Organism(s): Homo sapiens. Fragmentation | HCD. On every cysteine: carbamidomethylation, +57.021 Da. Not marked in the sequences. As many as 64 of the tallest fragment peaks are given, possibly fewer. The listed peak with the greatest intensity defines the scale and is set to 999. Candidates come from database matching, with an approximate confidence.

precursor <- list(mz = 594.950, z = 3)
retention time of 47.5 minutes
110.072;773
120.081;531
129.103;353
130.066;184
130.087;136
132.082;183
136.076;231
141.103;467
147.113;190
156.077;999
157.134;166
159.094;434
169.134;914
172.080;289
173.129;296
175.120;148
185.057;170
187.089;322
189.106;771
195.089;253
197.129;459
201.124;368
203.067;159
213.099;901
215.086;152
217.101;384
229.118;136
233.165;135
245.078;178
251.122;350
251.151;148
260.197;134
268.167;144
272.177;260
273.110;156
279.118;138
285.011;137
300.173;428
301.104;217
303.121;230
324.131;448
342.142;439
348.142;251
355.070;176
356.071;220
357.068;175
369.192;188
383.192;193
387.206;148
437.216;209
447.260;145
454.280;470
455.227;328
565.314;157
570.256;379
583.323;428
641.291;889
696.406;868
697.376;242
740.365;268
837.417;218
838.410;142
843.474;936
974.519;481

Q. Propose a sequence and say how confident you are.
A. LWSLDSDEPVADIEGH [fairly high]

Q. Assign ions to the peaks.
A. 156.08: y1, 213.10: y2, 342.14: y3, 455.23: y4, 570.26: y5, 641.29: y6, 740.37: y7, 837.42: y8, 300.17: b2, 387.21: b3, 195.09: y2-H2O, 324.13: y3-H2O, 437.22: y4-H2O, 369.19: b3-H2O, 272.18: a2, 268.17: internal-PVA, 383.19: internal-PVAD, 110.07: imm H, 159.09: imm W

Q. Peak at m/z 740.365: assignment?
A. That peak, m/z 740.365, is y7: the last 7 residues (VADIEGH), charge 1+.

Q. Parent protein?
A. U4/U6 small nuclear ribonucleoprotein Prp4 (PRPF4, O43172), residues 307 to 322.

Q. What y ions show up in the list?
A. y1, y2, y3, y4, y5, y6, y7 and y8.